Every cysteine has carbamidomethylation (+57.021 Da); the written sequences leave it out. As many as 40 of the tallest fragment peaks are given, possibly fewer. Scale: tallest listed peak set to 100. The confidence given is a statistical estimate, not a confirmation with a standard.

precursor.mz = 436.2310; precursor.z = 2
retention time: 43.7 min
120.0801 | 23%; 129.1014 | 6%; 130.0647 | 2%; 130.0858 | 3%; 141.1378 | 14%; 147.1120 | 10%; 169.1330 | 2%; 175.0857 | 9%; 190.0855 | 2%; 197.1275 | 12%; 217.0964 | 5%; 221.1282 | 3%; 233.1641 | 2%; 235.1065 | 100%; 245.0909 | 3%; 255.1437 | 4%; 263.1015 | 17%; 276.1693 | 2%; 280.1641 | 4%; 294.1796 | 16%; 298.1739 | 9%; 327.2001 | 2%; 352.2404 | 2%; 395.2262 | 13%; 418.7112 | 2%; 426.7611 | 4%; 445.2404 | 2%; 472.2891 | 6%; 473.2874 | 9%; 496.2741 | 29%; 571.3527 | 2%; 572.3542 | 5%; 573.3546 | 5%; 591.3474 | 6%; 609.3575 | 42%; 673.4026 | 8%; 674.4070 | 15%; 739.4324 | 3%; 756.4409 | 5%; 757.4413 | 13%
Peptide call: DFLTTFK (prob. 99%)
PTMs: none
Formula: C42H62N8O12
Bond coverage: 5 of 6
Protein's organism: Caenorhabditis elegans
Precursor neutral mass: 870.447 Da
Stretches of unproven order: D1-F2
Explained peaks: {"Imm-F": 120.0801, "y1-H2O+": 129.1014, "y1-NH3+": 130.0858, "y1+": 147.1120, "a2+": 235.1065, "b2-H2O+": 245.0909, "b2+": 263.1015, "y2-H2O+": 276.1693, "y2+": 294.1796, "y3+": 395.2262, "y4+": 496.2741, "y5-H2O+": 591.3474, "y5+": 609.3575}

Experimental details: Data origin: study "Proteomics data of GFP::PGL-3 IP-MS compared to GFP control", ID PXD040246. The origin of the sample is Caenorhabditis elegans. Conditions of this sample: material: embryos; treatment: heat stress (26 °C); extract: GFP-Trap immunoprecipitation. enzyme=trypsin. Fragment spectra were generated by HCD and measured on Orbitrap Exploris 480.